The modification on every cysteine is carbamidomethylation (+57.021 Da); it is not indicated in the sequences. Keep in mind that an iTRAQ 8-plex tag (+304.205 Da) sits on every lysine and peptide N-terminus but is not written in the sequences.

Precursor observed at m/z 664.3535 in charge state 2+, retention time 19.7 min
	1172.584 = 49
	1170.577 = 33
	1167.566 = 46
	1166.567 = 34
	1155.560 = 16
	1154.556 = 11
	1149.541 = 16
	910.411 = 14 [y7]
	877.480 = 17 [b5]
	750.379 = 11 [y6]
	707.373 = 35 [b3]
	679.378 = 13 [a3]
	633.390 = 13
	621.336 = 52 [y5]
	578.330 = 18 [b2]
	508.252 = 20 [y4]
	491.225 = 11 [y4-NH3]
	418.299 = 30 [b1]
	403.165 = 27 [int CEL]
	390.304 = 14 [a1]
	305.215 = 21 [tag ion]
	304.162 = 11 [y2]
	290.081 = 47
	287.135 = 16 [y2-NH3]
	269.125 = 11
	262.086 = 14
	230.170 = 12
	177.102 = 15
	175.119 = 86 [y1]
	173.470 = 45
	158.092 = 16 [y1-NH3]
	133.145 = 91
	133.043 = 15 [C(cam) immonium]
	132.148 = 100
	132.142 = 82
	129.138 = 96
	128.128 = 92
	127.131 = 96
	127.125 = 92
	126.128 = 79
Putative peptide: LCELGFER
Estimated probability: 99%
Modified residues: only the fixed ones | Molecular formula: C51[13C]7H94N15[15N]O17S | Precursor error: +1.2 ppm | Cleavages seen: 7 of 7 | Protein match: UV excision repair protein RAD23 (RAD23, P32628) | Protein positions: 364-371

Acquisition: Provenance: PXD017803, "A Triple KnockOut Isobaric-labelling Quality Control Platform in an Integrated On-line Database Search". Source species: Saccharomyces cerevisiae. The study presents a quality control platform for isobaric-tag (TMTpro) quantification built on a Triple Knock-Out yeast digest standard, in which knockout channels reveal ratio compression from ion interference. Labelled standard digests are acquired with different acquisition methods to compare interference and instrument performance. Digestion enzyme: trypsin. Fragment ions were generated by HCD.